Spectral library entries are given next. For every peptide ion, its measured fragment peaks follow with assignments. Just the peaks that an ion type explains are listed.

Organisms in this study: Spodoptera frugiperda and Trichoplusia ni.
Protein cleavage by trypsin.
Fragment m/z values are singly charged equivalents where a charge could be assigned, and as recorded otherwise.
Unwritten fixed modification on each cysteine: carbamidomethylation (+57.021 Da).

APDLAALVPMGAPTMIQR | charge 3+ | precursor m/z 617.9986
175.119 = 3.4 [y1]
199.108 = 2.3 [PT internal]
201.106 = 7.3 [PM-CO internal]
213.087 = 2.8 [PD internal]
229.100 = 5.4 [PM internal]
256.165 = 2.4 [LAA internal]
284.124 = 3.1 [b3]
286.122 = 15.7 [PMG internal]
326.171 = 5.2 [PDL internal]
357.161 = 6.1 [PMGA internal]
397.207 = 5.7 [b4]
416.262 = 3.6 [y3]
440.253 = 2.4 [a5]
468.247 = 11.1 [b5]
539.282 = 12.7 [b6]
547.303 = 8.4 [y4]
581.331 = 7.8 [PDLAAL internal]
624.373 = 6.0 [a7]
648.353 = 17.1 [y5]
652.368 = 25.2 [b7]
723.442 = 3.2 [a8]
745.403 = 100.0 [y6]
751.437 = 28.1 [b8]
816.446 = 6.8 [y7]
848.490 = 3.4 [b9]
873.461 = 44.9 [y8]
1004.500 = 18.3 [y9]
1101.556 = 24.7 [y10]
Reliability: confident

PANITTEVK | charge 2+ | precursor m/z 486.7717
129.102 = 12.1 [y1-H2O]
130.087 = 11.3 [y1-NH3]
141.102 = 60.5 [a2]
147.113 = 34.3 [y1]
169.097 = 52.0 [b2]
246.182 = 35.0 [y2]
283.141 = 44.2 [b3]
577.322 = 32.5 [y5]
690.408 = 8.8 [y6]
804.447 = 81.2 [y7]
875.484 = 100.0 [y8]
Reliability: confident